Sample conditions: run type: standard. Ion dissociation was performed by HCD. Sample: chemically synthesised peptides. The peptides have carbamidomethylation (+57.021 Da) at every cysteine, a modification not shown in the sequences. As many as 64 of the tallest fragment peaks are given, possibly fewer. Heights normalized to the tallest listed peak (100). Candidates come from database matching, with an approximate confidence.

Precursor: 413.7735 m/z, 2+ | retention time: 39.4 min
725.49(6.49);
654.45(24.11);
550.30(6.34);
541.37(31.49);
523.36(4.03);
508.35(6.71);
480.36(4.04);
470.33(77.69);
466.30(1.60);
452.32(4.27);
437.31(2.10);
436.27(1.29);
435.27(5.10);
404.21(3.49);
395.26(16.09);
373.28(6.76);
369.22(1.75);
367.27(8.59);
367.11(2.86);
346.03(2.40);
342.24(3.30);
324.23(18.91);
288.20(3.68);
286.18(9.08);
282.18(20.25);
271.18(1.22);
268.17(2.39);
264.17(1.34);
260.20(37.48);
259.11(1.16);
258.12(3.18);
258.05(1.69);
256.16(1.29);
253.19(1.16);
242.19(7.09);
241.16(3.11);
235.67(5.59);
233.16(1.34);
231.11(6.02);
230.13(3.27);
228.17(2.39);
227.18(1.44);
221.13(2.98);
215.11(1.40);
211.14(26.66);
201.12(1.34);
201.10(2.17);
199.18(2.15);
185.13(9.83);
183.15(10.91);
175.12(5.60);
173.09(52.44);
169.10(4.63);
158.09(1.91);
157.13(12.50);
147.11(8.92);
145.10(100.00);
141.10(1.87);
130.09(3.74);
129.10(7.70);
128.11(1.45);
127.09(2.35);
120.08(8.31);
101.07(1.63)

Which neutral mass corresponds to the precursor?
With 1.00728 as the proton mass, (m/z − 1.00728) × 2 = 825.532 Da.

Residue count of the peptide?
8 amino acid residues.

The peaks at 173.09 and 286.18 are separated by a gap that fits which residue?
Peak-to-peak difference 113.09; matches leucine or isoleucine (L/I), residue mass 113.08.

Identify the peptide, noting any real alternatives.
#1 TALAPLLK (0.99)

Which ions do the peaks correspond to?
129.10 = y1-H2O, 130.09 = y1-NH3, 141.10 = internal-AP-CO, 145.10 = a2, 147.11 = y1, 157.13 = internal-AL-CO, 169.10 = internal-AP, 173.09 = b2, 183.15 = internal-PL-CO, 185.13 = internal-AL, 199.18 = internal-LL-CO, 211.14 = internal-PL, 227.18 = internal-LL, 235.67 = y4^2+, 242.19 = y2-H2O, 256.16 = internal-ALA, 260.20 = y2, 268.17 = b3-H2O, 282.18 = internal-LAP, 286.18 = b3, 324.23 = internal-PLL, 373.28 = y3, 395.26 = internal-LAPL, 452.32 = y4-H2O, 470.33 = y4, 541.37 = y5, 654.45 = y6, 725.49 = y7